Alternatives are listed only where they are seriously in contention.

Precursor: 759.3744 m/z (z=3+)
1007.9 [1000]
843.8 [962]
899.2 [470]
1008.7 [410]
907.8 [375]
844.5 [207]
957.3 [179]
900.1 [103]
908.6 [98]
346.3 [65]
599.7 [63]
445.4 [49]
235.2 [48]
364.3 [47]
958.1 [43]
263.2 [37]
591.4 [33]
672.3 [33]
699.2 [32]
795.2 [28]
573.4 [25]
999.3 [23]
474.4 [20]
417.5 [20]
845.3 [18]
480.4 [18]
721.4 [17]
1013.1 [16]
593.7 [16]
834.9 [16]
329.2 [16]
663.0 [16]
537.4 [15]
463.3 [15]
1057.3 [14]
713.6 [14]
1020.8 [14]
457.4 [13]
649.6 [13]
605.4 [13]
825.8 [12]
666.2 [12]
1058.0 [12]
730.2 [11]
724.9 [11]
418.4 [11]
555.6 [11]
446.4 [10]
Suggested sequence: YVTVQPYTSQSKDE(cam)IGFEK
Conf.: outside chance, 25%
Alternatives: YVTVQPYTSQSKD(cam)EIGFEK, outside chance, 20%; YVTVQPYTSQSK(cam)DEIGFEK, outside chance, 15%; YVTVQPYTSQSKDEIGFE(cam)K, outside chance, 10%
Observed mass: 2275.101 Da
Interpreted peaks for the first candidate:
y13++ 795.2
y14++ 843.8
y15++ 907.8
y16++ 957.3
y17++ 1007.9
y17+++ 672.3
b2+ 263.2
b3+ 364.3
b5+ 591.4
b15++ 899.2
b3-H2O+ 346.3
b4-H2O+ 445.4
b5-H2O+ 573.4
a2+ 235.2
b4-H2O+ 13C 446.4

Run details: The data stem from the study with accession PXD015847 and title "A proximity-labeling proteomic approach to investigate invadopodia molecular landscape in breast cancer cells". The biological source of the sample is Homo sapiens. Recorded for this sample: strain: MDA-MB-231; material: cells; extract: avidin pulldown of biotinylated proteins. The protease used was trypsin. Measurements were performed with LTQ Orbitrap Velos as the instrument. The fragment scans are low resolution (about ±0.5 m/z).